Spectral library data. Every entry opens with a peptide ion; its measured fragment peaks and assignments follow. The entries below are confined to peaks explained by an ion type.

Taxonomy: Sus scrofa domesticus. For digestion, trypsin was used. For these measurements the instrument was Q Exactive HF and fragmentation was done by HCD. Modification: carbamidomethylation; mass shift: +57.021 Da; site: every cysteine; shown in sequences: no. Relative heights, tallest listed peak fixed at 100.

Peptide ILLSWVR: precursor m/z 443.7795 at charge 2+
* [86.097, 100] immonium L/I
* [159.092, 5] immonium W
* [173.129, 1] int(LS-CO)
* [175.119, 9] y1
* [199.181, 41] a2
* [201.124, 1] int(LS)
* [227.176, 15] b2
* [257.161, 3] y2-NH3
* [274.119, 2] int(SW)
* [274.187, 1] y2
* [369.192, 2] int(LSW-H2O)
* [387.203, 1] int(LSW)
* [460.267, 3] y3
* [547.299, 12] y4
* [642.374, 1] y5-H2O
* [660.383, 25] y5
* [773.468, 6] y6
Estimated confidence: high